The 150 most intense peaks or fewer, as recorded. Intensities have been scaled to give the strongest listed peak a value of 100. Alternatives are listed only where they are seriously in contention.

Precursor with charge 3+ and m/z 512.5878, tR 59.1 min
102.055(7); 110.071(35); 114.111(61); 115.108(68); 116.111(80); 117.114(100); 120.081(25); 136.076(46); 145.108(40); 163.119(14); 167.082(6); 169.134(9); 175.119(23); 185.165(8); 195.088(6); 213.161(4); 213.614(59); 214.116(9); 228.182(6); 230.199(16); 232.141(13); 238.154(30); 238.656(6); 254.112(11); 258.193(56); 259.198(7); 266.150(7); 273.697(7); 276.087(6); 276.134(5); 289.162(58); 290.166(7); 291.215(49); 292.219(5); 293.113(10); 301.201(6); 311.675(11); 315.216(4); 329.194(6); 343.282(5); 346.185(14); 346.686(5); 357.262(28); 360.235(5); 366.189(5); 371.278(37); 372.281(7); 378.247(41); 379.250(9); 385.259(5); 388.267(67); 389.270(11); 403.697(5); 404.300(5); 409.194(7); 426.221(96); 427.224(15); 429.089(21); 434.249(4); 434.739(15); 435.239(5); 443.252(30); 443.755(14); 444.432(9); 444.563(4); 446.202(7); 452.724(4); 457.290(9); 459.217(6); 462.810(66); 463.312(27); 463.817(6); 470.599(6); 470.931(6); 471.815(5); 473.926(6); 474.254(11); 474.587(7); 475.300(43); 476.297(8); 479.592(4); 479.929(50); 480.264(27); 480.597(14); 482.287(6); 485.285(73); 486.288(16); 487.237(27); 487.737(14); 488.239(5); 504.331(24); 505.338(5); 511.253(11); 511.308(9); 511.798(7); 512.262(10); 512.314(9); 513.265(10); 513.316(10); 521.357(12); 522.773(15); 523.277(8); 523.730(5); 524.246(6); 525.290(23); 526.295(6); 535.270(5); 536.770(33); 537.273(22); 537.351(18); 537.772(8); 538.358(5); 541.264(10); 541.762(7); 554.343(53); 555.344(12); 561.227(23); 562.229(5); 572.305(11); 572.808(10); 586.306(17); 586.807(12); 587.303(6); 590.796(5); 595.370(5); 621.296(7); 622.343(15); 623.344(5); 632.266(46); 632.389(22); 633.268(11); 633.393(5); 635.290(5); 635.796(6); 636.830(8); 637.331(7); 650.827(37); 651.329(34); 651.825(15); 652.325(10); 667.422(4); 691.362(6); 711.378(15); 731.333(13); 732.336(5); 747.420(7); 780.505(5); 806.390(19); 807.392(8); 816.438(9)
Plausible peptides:
1) [iTRAQ4plex]-LVFQDS[Phospho]PVHGGR: 99%
Precursor error: +0.0 ppm | Neutral mass: 1534.742 Da | Residues whose order the peaks leave open: none
Assignments:
* 117.114 = reporter
* 426.221 = y4
* 116.111 = reporter
* 115.108 = reporter
* 114.111 = reporter
* 213.614 = y4 2+
* 289.162 = y3
* 258.193 = b1
* 479.929 = precursor-H3PO4 3+
* 145.108 = intact tag
* 110.071 = immonium H
* 357.262 = b2
* 480.264 = precursor-H3PO4 3+ 13C
* 120.081 = immonium F
* 504.331 = b3
* 525.290 = y5
* 175.119 = y1
* 632.389 = b4
* 806.390 = y8-H3PO4
* 230.199 = a1
* 622.343 = y6
* 427.224 = y4 13C
* 480.597 = precursor-H3PO4 3+ 13C2
* 346.185 = y7-H3PO4 2+
* 232.141 = y2
* 311.675 = y6 2+
* 541.264 = y10-H3PO4 2+
* 816.438 = b6-H3PO4
* 214.116 = y4 2+ 13C
* 807.392 = y8-H3PO4 13C
* 541.762 = y10-H3PO4 2+ 13C
* 259.198 = b1 13C
* 747.420 = b5
* 409.194 = y4-NH3
* 290.166 = y3 13C
* 526.295 = y5 13C
* 691.362 = y7-H3PO4
* 403.697 = y8-H3PO4 2+
* 623.344 = y6 13C
* 346.686 = y7-H3PO4 2+ 13C
* 590.796 = y11-H3PO4 2+
* 505.338 = b3 13C
* 633.393 = b4 13C

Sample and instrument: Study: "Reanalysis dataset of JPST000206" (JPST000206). The material is from Homo sapiens. The sample: strain: HCT116; material: cells; extract: IMAC phosphopeptide enrichment; itraq mix: metastatic clone (116, 117) and non-metastatic parent clone (114, 115). Digestion enzyme: trypsin. Spectra were acquired on LTQ Orbitrap Velos.